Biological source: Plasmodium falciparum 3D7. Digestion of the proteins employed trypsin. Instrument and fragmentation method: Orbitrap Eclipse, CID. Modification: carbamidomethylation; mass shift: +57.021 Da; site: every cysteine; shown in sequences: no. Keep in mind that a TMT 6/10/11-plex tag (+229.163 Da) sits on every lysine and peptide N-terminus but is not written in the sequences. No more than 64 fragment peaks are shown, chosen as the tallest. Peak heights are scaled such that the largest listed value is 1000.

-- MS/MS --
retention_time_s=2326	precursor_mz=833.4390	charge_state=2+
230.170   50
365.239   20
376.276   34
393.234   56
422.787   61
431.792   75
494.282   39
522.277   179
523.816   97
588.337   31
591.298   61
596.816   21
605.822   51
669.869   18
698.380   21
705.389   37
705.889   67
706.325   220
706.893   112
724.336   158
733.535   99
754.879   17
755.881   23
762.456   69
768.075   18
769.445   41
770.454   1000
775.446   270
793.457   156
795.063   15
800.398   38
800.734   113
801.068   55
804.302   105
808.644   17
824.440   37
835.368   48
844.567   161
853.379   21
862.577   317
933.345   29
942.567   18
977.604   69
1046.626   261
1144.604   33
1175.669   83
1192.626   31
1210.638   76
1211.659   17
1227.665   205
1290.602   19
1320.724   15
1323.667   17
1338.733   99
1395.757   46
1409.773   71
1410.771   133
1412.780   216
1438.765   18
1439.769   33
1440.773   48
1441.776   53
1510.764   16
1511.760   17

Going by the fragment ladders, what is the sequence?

A neutral mass of 1664.863 Da follows from the precursor at m/z 833.4390 with charge 2+.

y series from the C-terminal end, starting value H2O + H+ (19.018):
y1 376.276: +357.258 = K(+229.16)
y2 733.535: +357.259 = K(+229.16)
y3 862.577: +129.042 = E
y4 977.604: +115.027 = D
y5 1144.604: +167.000 = S(+79.97)
From the final y ion to the whole peptide (MH+): 521.27 = a mass that would fit E + Y, after taking off the terminal +229.16

b series, read from the N-terminus, starting from a proton (1.007):
b1 393.234: +392.227 = Y with the terminal +229.16
b2 522.277: +129.043 = E
b(n) 804.302: +282.025 = residues not identified by this step
b(n) 933.345: +129.043 = E
b(n) 1290.602: +357.257 = K(+229.16)
Difference between MH+ less water and the last b ion: 357.26 = K(+229.16)

Calculated mass 1664.863 Da; matched peptide YES[Phospho]DEKK.

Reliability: 99%
Fragment annotation: [(230.170, "whole tag"), (365.239, "a1"), (376.276, "y1"), (393.234, "b1"), (494.282, "a2"), (522.277, "b2"), (523.816, "y5-98^2+"), (588.337, "y6-98^2+"), (591.298, "b3-98"), (596.816, "b6-98^2+"), (706.325, "b4-98"), (733.535, "y2"), (804.302, "b4"), (824.440, "prec-18^2+"), (835.368, "b5-98"), (844.567, "y3-18"), (862.577, "y3"), (933.345, "b5"), (977.604, "y4"), (1046.626, "y5-98"), (1144.604, "y5"), (1175.669, "y6-98"), (1192.626, "b6-98"), (1290.602, "b6")]